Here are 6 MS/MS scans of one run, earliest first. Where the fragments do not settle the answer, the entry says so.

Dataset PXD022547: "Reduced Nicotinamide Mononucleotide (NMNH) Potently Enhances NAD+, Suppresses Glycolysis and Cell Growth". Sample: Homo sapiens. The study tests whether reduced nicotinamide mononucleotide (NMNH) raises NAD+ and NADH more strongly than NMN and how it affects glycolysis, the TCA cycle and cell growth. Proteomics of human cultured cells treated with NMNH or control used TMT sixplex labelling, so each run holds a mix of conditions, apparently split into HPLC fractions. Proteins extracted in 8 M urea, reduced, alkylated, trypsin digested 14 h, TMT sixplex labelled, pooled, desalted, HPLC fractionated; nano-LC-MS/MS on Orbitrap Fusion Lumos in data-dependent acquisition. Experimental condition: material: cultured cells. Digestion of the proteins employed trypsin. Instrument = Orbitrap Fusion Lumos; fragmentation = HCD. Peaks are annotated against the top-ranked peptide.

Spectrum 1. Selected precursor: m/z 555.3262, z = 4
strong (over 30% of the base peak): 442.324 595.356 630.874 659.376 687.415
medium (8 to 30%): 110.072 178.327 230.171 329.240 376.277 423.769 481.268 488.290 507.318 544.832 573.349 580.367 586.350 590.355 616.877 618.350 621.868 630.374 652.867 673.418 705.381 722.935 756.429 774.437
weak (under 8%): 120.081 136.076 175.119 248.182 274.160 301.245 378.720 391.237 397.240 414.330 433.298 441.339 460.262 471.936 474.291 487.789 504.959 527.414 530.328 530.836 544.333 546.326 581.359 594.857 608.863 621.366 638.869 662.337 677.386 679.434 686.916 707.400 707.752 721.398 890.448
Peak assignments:
- y1 +K[TMT6plex], 376.28
- y2 +M, 507.32
- y3 +T[Dehydrated], 590.36
- y4 +S, 677.39
- y5 +P, 774.44
- b3^2+ +[TMT6plex]-MQK[TMT6plex], 423.77
- b4^2+ +E, 488.29
- b5^2+ +I, 544.83
- b6^2+ +T, 595.36
- b7^2+ +A, 630.87
- b8^2+ +L, 687.42
- b9^2+ +A, 722.94
- y4-18, 659.38
- y5-18, 756.43
- y5-18^2+, 378.72
- b6-18^2+, 586.35
- b7-18^2+, 621.87
- cleaved tag, 230.17
Match: [TMT6plex]-MQK[TMT6plex]EITALAPST[Dehydrated]MK[TMT6plex]
P(correct): 80%
Next best: [TMT6plex]-MQK[TMT6plex]EITALAPS[Dehydrated]TMK[TMT6plex] (10%)

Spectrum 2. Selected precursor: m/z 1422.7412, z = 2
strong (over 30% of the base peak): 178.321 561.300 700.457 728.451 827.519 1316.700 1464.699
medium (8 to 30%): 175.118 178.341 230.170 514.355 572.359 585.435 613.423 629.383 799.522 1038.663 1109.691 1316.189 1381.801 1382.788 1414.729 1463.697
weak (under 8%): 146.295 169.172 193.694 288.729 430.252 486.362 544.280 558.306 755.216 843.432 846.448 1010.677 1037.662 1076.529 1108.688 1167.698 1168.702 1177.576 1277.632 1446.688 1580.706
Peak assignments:
- y1 +R, 175.12
- y5, 561.30
- y12, 1277.63
- y14 +GE, 1463.70
- b3 +VDK[TMT6plex], 572.36
- b4 +G, 629.38
- b5 +V, 728.45
- b6 +V, 827.52
- b8 +PL, 1037.66
- b9 +A, 1108.69
- b12 +GTD, 1381.80
- y5-17, 544.28
- y14-17, 1446.69
- a5, 700.46
- a6, 799.52
- int K[TMT6plex]GV, 514.36
- int K[TMT6plex]GVV, 613.42
- cleaved tag, 230.17
Match: VDK[TMT6plex]GVVPLAGTDGETTTQGLDGLSER
P(correct): 90%
Theoretical neutral mass: 2843.4715 Da
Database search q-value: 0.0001
Order taken from the database: V1-K3, P7-L8, G10-D12, G13-E14, T15-D21, G22-E25

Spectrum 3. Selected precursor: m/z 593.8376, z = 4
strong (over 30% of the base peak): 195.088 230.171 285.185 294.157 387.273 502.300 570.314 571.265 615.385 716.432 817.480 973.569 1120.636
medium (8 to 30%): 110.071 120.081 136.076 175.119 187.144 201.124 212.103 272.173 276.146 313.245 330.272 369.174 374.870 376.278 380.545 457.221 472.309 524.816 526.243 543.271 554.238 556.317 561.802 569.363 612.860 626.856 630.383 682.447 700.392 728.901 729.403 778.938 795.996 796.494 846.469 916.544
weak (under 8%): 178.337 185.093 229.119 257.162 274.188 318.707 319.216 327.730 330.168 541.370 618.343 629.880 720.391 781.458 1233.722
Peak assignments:
- y1 +R, 175.12
- y2 +V, 274.19
- y3 +I, 387.27
- y4 +D, 502.30
- y5 +L, 615.39
- y6 +T, 716.43
- y7 +T, 817.48
- y8 +V, 916.54
- y9 +G, 973.57
- y10 +F, 1120.64
- y11 +I, 1233.72
- y12^2+ +K[TMT6plex], 796.00
- b2 +HG, 195.09
- b3 +V, 294.16
- b4 +Y, 457.22
- b5 +N, 571.27
- b8^2+ +PNK[TMT6plex], 570.31
- b8^3+, 380.55
- b9^2+ +I, 626.86
- b10^2+ +F, 700.39
- b11^2+ +G, 728.90
- y2-17, 257.16
- b3-18, 276.15
- b5-17, 554.24
- b8-17^2+, 561.80
- b9-17^2+, 618.34
- b11-17^2+, 720.39
- a5, 543.27
- int VT, 201.12
- int NP, 212.10
- int LD, 229.12
- int TLD, 330.17
- int NK[TMT6plex], 472.31
- int PNK[TMT6plex], 569.36
- int PNK[TMT6plex]I, 682.45
- immonium H, 110.07
- immonium F, 120.08
- immonium Y, 136.08
- cleaved tag, 230.17
- b11^2+ M+1, 729.40
- y12^2+ M+1, 796.49
Match: HGVYNPNK[TMT6plex]IFGVTTLDIVR
P(correct): 99%
Theoretical neutral mass: 2371.3215 Da
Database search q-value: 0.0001
Order taken from the database: H1-G2, P6-N7

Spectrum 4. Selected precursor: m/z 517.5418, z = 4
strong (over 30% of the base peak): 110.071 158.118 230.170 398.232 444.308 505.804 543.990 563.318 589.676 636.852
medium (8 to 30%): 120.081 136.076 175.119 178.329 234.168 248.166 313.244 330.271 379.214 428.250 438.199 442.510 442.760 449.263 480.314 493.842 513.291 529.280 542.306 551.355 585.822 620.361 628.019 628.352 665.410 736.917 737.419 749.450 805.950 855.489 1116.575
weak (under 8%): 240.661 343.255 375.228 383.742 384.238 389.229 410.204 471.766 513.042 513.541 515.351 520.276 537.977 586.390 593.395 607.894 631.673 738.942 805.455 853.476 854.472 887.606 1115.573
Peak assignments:
- y1 +R, 175.12
- y4^2+ +YAK[TMT6plex], 383.74
- y5^2+ +M, 449.26
- y6^2+ +L, 505.80
- y7^2+ +D, 563.32
- y8^2+ +F, 636.85
- y9^2+ +K[Lactyl], 736.92
- b1 +[TMT6plex]-L, 343.26
- b4^2+ +DHK[Lactyl], 398.23
- b5^2+ +F, 471.77
- b6^2+ +D, 529.28
- b7^2+ +L, 585.82
- y2-17, 515.35
- y3-17, 586.39
- y4-17, 749.45
- y4-17^2+, 375.23
- b4-18^2+, 389.23
- b6-18^2+, 520.28
- prec-18^4+, 513.04
- prec-17^4+, 513.29
- immonium H, 110.07
- immonium F, 120.08
- immonium Y, 136.08
- cleaved tag, 230.17
- prec-17^4+ M+1, 513.54
Match: [TMT6plex]-LDHK[Lactyl]FDLMYAK[TMT6plex]R
P(correct): 70%
Next best: anything else (30%)

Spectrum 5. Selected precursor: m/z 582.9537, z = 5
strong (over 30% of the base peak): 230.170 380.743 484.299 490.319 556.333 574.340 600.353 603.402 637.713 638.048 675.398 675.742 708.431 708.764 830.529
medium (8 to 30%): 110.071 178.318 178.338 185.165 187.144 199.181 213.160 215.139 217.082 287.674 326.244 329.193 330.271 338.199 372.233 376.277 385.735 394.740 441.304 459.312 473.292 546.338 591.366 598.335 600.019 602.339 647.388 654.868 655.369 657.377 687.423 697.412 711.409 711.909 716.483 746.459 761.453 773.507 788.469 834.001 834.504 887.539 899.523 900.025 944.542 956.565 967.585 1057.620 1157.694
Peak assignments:
- y1 +K[TMT6plex], 376.28
- y2 +N, 490.32
- y3 +I, 603.40
- y4 +L, 716.48
- y5 +G, 773.51
- y6 +G, 830.53
- y7 +H, 967.59
- y7^2+, 484.30
- y12^2+, 834.00
- y12^3+, 556.33
- y13^2+ +M, 899.52
- y13^3+, 600.02
- y14^3+ +L, 637.71
- y16^3+ +VL, 708.43
- b2 +TD, 217.08
- b3 +K[TMT6plex], 574.34
- b3^2+, 287.67
- b4^2+ +T, 338.20
- b5 +L, 788.47
- b5^2+, 394.74
- b6 +V, 887.54
- y2-17, 473.29
- b4-18, 657.38
- b4-18^2+, 329.19
- b5-18^2+, 385.74
- int LV-28, 185.17
- int TL-28, 187.14
- int LV, 213.16
- int TL, 215.14
- int LVL, 326.24
- int K[TMT6plex]T-18, 441.30
- int K[TMT6plex]T, 459.31
- int DK[TMT6plex]TL, 687.42
- immonium H, 110.07
- cleaved tag, 230.17
- y13^3+ M+1, 600.35
- y14^3+ M+1, 638.05
- y16^3+ M+1, 708.76
- y12^2+ M+1, 834.50
- y13^2+ M+1, 900.03
Match: TDK[TMT6plex]TLVLLMGK[TMT6plex]EGVHGGLINK[TMT6plex]
P(correct): 99%
Theoretical neutral mass: 2909.7345 Da
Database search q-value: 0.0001
Order taken from the database: T1-D2, G10-V14

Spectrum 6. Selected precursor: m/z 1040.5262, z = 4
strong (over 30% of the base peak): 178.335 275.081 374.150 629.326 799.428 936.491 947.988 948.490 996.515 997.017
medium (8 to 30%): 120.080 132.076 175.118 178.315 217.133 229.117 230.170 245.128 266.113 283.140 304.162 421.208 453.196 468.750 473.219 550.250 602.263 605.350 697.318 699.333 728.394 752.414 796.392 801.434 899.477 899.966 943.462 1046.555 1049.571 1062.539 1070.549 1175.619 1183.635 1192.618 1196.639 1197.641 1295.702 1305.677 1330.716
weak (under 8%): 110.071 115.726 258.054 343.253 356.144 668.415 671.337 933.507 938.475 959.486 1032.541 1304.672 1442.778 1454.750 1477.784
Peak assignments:
- y1 +R, 175.12
- y2 +E, 304.16
- y5 +PVE, 629.33
- y6 +V, 728.39
- y7 +A, 799.43
- y8 +H, 936.49
- y8^2+, 468.75
- y9 +I, 1049.57
- y10 +F, 1196.64
- y11 +V, 1295.70
- y12 +F, 1442.78
- y16^2+, 947.99
- y17^2+ +P, 996.52
- b2 +NC[Carbamidomethyl], 275.08
- b3 +V, 374.15
- b4 +V, 473.22
- b5 +E, 602.26
- y9-17, 1032.54
- b2-17, 258.05
- b3-18, 356.14
- int PF-28, 217.13
- int VE, 229.12
- int PF, 245.13
- int PPPE, 421.21
- int PPEE, 453.20
- int PPPEE, 550.25
- int PPPEEF, 697.32
- int PPEEFV, 699.33
- immonium H, 110.07
- immonium F, 120.08
- cleaved tag, 230.17
- y16^2+ M+1, 948.49
- y17^2+ M+1, 997.02
- y10 M+1, 1197.64
Match: NC[Carbamidomethyl]VVELNFGQK[TMT6plex]EEPFFPPPEEFVFIHAVPVEER
P(correct): 99%
Theoretical neutral mass: 4158.0764 Da
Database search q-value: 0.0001
Order taken from the database: N1-C2, L6-F16, P18-E21, P29-E31